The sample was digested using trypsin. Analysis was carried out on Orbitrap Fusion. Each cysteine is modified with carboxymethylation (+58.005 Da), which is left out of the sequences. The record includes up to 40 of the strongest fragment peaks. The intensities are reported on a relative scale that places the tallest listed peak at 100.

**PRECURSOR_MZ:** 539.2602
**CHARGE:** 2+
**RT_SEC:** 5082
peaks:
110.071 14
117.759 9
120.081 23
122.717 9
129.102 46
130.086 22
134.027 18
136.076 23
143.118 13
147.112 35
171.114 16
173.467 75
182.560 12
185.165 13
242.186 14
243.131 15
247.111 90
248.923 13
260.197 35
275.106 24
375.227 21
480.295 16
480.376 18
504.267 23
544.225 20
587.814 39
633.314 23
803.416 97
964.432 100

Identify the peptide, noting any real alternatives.
ICGLEEDLK
Est. probability: 0.99
Next best: none found

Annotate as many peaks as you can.
129.102 = y1-H2O, 130.086 = y1-NH3, 143.118 = GL-CO internal, 147.112 = y1, 171.114 = GL internal, 242.186 = y2-H2O, 247.111 = a2, 260.197 = y2, 275.106 = b2, 375.227 = y3, 504.267 = y4, 633.314 = y5, 803.416 = y7, 964.432 = y8

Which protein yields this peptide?
Rho-associated protein kinase 2 (ROCK2, O75116), residues 648 to 656.

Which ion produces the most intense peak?
The ion y8 gives the peak at m/z 964.432; it corresponds to the last 8 residues (CGLEEDLK), charge 1+.

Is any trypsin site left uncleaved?
Missed sites: 0.